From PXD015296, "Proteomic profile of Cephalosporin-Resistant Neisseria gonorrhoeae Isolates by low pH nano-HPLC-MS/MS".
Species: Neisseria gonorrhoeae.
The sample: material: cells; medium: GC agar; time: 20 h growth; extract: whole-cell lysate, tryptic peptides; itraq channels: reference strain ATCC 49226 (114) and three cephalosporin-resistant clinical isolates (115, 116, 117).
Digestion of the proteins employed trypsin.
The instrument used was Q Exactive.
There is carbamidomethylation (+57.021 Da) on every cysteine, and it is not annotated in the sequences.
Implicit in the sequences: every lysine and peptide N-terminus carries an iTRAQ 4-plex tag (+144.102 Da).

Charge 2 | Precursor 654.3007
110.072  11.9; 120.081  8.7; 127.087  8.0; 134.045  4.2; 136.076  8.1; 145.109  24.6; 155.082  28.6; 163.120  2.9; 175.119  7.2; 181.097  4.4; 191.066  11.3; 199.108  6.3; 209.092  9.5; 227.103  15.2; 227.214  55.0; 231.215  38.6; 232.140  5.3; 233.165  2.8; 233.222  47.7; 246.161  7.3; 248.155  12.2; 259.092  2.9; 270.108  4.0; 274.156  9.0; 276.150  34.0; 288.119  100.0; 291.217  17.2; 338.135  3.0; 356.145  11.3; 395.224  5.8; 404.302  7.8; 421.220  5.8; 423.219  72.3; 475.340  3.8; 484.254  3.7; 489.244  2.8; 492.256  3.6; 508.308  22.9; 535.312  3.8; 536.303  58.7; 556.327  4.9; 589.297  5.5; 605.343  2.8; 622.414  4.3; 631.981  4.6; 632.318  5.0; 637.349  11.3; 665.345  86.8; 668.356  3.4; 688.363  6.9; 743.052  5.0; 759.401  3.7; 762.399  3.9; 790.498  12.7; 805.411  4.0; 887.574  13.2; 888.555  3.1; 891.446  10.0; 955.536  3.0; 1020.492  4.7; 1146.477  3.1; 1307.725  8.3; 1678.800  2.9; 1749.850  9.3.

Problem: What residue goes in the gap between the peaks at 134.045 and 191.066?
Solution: The observed gap, 57.021, agrees with the residue mass of glycine (G), 57.021.

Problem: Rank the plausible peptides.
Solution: {"MFIEPEEPGD": "99%"}

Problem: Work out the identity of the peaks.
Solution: {"134.045": "y1", "191.066": "y2", "288.119": "y3", "276.150": "b1", "423.219": "b2", "536.303": "b3", "665.345": "b4", "762.399": "b5", "891.446": "b6", "1020.492": "b7", "270.108": "y3-H2O", "248.155": "a1", "395.224": "a2", "508.308": "a3", "637.349": "a4", "127.087": "internal PG-CO", "155.082": "internal PG", "199.108": "internal EP-CO", "209.092": "internal EP-H2O", "227.103": "internal EP", "259.092": "internal EE", "338.135": "internal EPE-H2O", "356.145": "internal EPE", "120.081": "Imm-F", "145.109": "whole tag"}